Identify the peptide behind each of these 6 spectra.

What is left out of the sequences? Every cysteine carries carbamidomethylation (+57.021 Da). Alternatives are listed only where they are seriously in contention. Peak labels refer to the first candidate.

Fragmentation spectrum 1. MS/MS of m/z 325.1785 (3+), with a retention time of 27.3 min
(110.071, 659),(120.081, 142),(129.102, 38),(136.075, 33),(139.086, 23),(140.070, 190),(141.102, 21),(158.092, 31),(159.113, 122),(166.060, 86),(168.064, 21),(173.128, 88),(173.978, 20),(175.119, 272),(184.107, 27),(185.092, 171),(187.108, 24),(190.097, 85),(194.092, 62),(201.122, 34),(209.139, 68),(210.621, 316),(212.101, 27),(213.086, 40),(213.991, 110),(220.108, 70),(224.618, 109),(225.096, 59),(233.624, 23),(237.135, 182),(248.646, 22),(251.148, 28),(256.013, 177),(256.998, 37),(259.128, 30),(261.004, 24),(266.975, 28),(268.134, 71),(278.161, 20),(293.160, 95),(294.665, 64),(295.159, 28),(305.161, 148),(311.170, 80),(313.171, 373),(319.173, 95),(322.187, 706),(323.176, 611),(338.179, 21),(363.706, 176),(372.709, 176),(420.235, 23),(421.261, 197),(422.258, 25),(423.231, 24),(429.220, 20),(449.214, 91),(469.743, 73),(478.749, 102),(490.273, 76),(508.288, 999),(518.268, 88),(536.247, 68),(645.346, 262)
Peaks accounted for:
y1 +R	175.119
y2 +F	322.187
y4 +SV	508.288
y5 +H	645.346
y5 2+	323.176
y6 2+ +V	372.709
y7 2+ +T	423.231
b4 2+	233.624
y1-NH3	158.092
y2-NH3	305.161
y4-H2O	490.273
y6-H2O 2+	363.706
b2-H2O	212.101
b2-NH3	213.086
b3-H2O	311.170
b4-NH3	449.214
b4-H2O 2+	224.618
b5-NH3	536.247
b5-H2O 2+	268.134
prec-H2O 3+	319.173
internal SV-CO	159.113
internal TV-CO	173.128
internal SV	187.108
internal TV	201.122
internal VH-CO	209.139
internal HS	225.096
internal VH	237.135
internal TVH	338.179
immonium H	110.071
immonium F	120.081
Candidate peptides:
1. QTVHSVFR (high)
Molecular formula: C43H68N14O12
Calculated mass: 972.5141 Da

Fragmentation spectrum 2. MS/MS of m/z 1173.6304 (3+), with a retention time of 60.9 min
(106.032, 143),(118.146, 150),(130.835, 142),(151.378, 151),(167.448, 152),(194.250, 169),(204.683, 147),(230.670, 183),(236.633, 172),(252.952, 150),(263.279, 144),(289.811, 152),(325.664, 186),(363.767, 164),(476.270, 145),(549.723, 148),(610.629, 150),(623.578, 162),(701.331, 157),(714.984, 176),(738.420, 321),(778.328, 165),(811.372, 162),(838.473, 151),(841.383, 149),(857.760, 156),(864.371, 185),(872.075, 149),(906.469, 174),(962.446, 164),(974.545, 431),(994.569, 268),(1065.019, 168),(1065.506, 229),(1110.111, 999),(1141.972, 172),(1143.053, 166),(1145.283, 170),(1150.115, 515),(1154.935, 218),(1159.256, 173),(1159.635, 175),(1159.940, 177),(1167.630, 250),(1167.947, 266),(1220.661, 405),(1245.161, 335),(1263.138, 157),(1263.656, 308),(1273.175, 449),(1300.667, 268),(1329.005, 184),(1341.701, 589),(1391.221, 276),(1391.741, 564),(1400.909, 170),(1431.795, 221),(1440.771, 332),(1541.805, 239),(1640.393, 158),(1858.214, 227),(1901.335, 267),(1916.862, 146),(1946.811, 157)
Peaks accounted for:
y9	994.569
y11 +PE	1220.661
y19 2+	1110.111
y20 2+ +D	1167.630
y23 2+ +GPG	1273.175
y24 2+ +H	1341.701
y25 2+ +V	1391.221
y26 2+ +V	1440.771
b7	738.420
b9 +VH	974.545
b13	1300.667
b21 2+	1150.115
prec-NH3 3+	1167.947
Candidate peptides:
1. PNNLSLVVHGPGDLRLENYPIPEPGPNEVLLR (fairly high)
Molecular formula: C158H252N44O47
Calculated mass: 3517.8682 Da

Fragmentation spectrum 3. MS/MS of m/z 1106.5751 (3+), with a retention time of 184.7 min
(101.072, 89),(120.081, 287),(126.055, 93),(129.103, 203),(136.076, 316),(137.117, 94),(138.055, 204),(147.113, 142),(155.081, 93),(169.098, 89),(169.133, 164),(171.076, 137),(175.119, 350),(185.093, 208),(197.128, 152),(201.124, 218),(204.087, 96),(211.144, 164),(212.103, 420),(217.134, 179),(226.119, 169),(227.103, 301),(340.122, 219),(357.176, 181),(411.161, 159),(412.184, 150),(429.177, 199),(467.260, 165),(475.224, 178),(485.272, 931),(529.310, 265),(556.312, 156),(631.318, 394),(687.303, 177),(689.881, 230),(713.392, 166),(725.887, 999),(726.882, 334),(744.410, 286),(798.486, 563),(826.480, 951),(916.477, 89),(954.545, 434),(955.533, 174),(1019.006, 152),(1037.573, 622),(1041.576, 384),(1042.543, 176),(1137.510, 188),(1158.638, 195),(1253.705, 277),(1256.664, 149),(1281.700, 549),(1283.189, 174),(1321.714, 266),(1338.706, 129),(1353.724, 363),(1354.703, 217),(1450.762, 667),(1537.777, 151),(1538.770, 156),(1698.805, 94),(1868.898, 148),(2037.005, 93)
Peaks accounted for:
y1 +R	175.119
y7	631.318
y8 +L	744.410
y10 +PI	954.545
y11 +S	1041.576
y13 +SQ	1256.664
y14 +P	1353.724
y15 +P	1450.762
y15 2+	725.887
y16 +S	1537.777
y20	2037.005
y20 2+	1019.006
b5	529.310
b7 +PS	713.392
b8 +I	826.480
b10 +PN	1037.573
b12 +PF	1281.700
b13 2+ +P	689.881
a8	798.486
a12	1253.705
internal GP	155.081
internal PS	185.093
internal SL	201.124
internal LP	211.144
internal PN	212.103
internal PE	227.103
immonium Q	101.072
immonium F	120.081
y16 13C	1538.770
Candidate peptides:
1. RATSLPSIPNPFPELCSPPSQSPILGGPSSAR (fairly high)
Molecular formula: C145H233N41O46S
Calculated mass: 3316.6874 Da

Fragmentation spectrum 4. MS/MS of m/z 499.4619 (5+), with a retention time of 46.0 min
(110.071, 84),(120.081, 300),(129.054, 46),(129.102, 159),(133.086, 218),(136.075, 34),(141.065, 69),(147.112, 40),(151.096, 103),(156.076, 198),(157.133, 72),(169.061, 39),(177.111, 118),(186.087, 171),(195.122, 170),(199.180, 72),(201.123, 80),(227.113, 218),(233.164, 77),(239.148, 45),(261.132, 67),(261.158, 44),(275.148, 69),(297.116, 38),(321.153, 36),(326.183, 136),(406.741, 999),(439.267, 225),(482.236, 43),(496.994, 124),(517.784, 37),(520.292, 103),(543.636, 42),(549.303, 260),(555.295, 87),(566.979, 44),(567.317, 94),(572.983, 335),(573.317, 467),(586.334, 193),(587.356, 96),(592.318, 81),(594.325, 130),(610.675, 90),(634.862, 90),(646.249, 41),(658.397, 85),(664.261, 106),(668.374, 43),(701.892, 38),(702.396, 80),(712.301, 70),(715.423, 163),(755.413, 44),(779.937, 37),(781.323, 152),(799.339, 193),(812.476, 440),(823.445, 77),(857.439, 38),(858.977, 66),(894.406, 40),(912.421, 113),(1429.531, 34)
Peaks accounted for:
y1 +K	147.112
y4 +HDR	555.295
y5 +L	668.374
y6 +S	755.413
y10 2+	594.325
y12 2+ +SK	701.892
y14 2+ +GV	779.937
y14 3+	520.292
y15 2+ +S	823.445
y15 3+	549.303
y16 2+ +A	858.977
y16 3+	572.983
y17 3+ +I	610.675
b7	664.261
y1-H2O	129.102
y5-NH3 2+	326.183
b7-H2O	646.249
immonium H	110.071
immonium F	120.081
y16 3+ 13C	573.317
Candidate peptides:
1. SSVM[Oxidation]DGAIASGVSKFATLSLHDRK (fairly high)
Molecular formula: C106H177N31O36S
Calculated mass: 2492.2693 Da

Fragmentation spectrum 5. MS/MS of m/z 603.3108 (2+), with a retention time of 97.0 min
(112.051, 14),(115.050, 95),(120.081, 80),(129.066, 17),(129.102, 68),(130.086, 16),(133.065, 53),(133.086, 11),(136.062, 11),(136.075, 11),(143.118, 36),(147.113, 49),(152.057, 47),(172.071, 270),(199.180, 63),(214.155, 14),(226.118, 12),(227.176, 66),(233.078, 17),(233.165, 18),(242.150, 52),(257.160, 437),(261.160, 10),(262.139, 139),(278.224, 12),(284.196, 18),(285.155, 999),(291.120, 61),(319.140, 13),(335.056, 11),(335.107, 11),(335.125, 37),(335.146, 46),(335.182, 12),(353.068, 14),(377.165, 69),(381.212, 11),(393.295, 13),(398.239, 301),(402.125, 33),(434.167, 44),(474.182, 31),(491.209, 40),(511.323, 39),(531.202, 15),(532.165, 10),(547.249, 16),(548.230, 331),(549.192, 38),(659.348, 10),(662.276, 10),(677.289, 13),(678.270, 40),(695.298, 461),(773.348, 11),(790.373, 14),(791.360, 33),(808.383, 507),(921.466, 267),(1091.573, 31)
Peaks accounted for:
y1 +K	147.113
y2 +D	262.139
y3 +D	377.165
y4 +N	491.209
y5 +G	548.230
y6 +F	695.298
y7 +L	808.383
y8 +I	921.466
y10 +GL	1091.573
b1 +[Carbamyl]-A	115.050
b2 +G	172.071
b3 +L	285.155
b4 +I	398.239
b5 +L	511.323
y1-H2O	129.102
y1-NH3	130.086
y4-NH3	474.182
y5-NH3	531.202
y6-H2O	677.289
y6-NH3	678.270
y7-H2O	790.373
y7-NH3	791.360
a3	257.160
internal LI-CO	199.180
internal LI	227.176
internal LF-CO	233.165
internal LF	261.160
internal GLI	284.196
internal FGN	319.140
internal GNDD	402.125
internal FGND	434.167
immonium F	120.081
Candidate peptides:
1. [Carbamyl]-AGLILFGNDDK (high)
Molecular formula: C53H84N14O18
Calculated mass: 1204.6088 Da

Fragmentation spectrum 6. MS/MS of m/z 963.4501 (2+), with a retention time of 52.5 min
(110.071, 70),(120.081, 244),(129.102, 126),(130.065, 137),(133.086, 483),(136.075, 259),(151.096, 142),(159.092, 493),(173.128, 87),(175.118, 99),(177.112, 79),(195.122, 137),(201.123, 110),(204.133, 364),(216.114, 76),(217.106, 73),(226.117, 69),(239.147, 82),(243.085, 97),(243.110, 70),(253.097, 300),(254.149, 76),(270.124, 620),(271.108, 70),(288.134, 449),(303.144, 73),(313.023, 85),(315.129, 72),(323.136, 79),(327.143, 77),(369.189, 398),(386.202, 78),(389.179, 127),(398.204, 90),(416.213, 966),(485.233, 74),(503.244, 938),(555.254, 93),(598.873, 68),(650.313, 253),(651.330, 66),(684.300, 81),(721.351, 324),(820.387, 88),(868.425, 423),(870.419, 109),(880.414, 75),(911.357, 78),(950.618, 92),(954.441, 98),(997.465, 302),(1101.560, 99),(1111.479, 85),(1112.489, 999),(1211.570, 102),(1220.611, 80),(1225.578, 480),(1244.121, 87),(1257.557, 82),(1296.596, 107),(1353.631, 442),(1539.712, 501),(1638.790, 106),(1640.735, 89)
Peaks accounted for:
y2 +GK	204.133
y4 +PD	416.213
y5 +S	503.244
y6 +F	650.313
y7 +A	721.351
y8 +F	868.425
y9 +E	997.465
y10 +N[Deamidated]	1112.489
y11 +L	1225.578
y12 +A	1296.596
y13 +G	1353.631
y15 +GE	1539.712
y16 +V	1638.790
y17 2+ +T	870.419
b2 +WT	288.134
y1-H2O	129.102
y4-H2O	398.204
y5-H2O	485.233
b2-H2O	270.124
b3-H2O	369.189
b5-H2O	555.254
prec-H2O 2+	954.441
internal TV-CO	173.128
internal TV	201.123
internal GEGA	315.129
immonium F	120.081
immonium W	159.092
Candidate peptides:
1. WTVGEGALN[Deamidated]EFAFSPDGK (high)
Molecular formula: C88H124N20O29
Calculated mass: 1924.8843 Da

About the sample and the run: Organism: Homo sapiens. enzyme=trypsin. The peptide ions were fragmented by HCD.